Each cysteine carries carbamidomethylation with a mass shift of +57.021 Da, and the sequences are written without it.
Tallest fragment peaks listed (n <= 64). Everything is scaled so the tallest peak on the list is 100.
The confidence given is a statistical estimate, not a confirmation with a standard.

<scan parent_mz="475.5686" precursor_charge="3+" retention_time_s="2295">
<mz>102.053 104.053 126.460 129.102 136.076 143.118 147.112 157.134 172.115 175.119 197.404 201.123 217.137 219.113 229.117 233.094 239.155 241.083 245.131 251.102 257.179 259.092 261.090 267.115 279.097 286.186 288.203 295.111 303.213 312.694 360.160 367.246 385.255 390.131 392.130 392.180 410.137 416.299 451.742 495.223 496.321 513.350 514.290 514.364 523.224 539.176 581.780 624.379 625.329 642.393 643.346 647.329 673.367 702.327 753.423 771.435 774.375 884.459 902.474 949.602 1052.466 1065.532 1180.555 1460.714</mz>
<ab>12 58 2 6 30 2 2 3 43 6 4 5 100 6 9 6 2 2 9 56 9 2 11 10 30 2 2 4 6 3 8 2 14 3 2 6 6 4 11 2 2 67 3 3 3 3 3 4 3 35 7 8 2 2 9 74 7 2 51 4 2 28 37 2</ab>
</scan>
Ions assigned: [(147.112, "y1 +K"), (303.213, "y2 +R"), (416.299, "y3 +L"), (513.350, "y4 +P"), (257.179, "y4²⁺"), (642.393, "y5 +E"), (771.435, "y6 +E"), (902.474, "y7 +M"), (451.742, "y7²⁺"), (1065.532, "y8 +Y"), (1180.555, "y9 +D"), (647.329, "y10²⁺ +I"), (245.131, "b2 +MI"), (360.160, "b3 +D"), (523.224, "b4 +Y"), (129.102, "y1-H2O"), (286.186, "y2-NH3"), (496.321, "y4-NH3"), (624.379, "y5-H2O"), (312.694, "y5-H2O²⁺"), (753.423, "y6-H2O"), (884.459, "y7-H2O"), (581.780, "y9-H2O²⁺"), (217.137, "a2"), (495.223, "a4"), (201.123, "internal ID-CO"), (229.117, "internal ID"), (233.094, "internal ME-CO"), (241.083, "internal EE-H2O"), (251.102, "internal DY-CO"), (259.092, "internal EE"), (261.090, "internal ME"), (267.115, "internal YM-CO"), (279.097, "internal DY"), (295.111, "internal YM"), (367.246, "internal PLR"), (390.131, "internal MEE"), (392.180, "internal IDY"), (410.137, "internal DYM"), (539.176, "internal DYME"), (104.053, "M immonium"), (136.076, "Y immonium")]
ID: MIDYMEEPLRK
Estimated probability: 99%
Mods: none
Elemental formula: C62H101N15O19S2
Theoretical neutral mass: 1423.6840 Da
Error: +0.0 ppm
Explained intensity: 85%
Bonds covered: 10 of 10
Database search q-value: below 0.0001
Source protein: AP complex subunit beta (SMACR_06034, A0A8S8ZAG0)
Order not fixed by the main ion series: none

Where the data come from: Sampled organism(s): Sordaria macrospora. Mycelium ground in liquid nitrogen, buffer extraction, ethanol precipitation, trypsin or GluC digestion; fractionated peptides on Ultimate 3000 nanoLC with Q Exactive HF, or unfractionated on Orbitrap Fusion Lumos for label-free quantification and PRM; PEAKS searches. The sample: strain: R19027 (wild type); genotype: wild type; genome: PRJNA391581; material: mycelium; time: 7 days; medium: BMM liquid medium; method: trypsin digestion, pH 8. Digestion of the proteins employed trypsin.